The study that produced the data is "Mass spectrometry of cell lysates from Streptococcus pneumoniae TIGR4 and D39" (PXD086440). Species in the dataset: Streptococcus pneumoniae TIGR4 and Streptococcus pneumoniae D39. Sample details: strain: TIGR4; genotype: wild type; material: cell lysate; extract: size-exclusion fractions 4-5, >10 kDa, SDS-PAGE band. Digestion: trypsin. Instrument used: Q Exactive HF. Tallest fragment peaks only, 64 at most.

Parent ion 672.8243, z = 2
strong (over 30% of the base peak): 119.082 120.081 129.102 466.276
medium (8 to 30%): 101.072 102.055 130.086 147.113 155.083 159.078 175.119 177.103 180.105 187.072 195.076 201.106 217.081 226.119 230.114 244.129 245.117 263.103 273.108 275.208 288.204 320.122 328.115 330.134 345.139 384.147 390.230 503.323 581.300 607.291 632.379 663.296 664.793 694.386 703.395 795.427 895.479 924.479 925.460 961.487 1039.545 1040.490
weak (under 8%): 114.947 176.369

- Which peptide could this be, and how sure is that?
  TGFDETLDKYR - almost certain

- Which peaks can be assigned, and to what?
  E immonium (102.055) | F immonium (120.081) | b2 (159.078) | y1 (175.119) | int(GFD) (320.122) | y3 (466.276) | y4 (581.300) | y5 (694.386) | y6 (795.427) | y7 (924.479)

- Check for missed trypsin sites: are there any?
  1 in total, after K9.

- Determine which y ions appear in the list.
  y1, y3, y4, y5, y6 and y7.

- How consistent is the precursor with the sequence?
  Theory gives m/z 672.8251; the error is then -1.3 ppm.